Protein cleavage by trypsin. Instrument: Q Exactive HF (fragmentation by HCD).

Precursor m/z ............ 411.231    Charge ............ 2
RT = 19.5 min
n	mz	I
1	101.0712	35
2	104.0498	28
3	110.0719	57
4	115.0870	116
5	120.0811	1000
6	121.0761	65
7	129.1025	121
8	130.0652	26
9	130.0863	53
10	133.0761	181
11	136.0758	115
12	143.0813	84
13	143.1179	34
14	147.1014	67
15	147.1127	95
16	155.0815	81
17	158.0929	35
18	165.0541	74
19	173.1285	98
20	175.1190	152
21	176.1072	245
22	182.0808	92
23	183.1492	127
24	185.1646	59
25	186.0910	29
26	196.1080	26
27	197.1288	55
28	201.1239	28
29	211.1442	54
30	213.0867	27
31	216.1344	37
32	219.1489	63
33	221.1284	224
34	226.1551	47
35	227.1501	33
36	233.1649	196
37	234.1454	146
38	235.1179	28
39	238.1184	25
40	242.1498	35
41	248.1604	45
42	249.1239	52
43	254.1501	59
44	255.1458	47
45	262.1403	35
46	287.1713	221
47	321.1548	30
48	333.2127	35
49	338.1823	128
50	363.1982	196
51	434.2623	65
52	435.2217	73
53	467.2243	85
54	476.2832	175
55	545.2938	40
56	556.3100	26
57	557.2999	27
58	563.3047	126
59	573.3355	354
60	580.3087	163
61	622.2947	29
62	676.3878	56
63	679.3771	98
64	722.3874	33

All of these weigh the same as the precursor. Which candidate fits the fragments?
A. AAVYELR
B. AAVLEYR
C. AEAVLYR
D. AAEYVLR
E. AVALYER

Option B: AAVLEYR. b and y ions matched to peaks: 5 for A, 7 for B, 2 for C, 3 for D and 4 for E.

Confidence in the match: firm
Fragment matches: 580.3087: y4+, 175.1190: y1+, 338.1823: y2+, 115.0870: a2+, 136.0758: immonium Y, 679.3771: y5+, 467.2243: y3+, 143.0813: b2+, 158.0929: y1-NH3+, 242.1498: b3+, 321.1548: y2-NH3+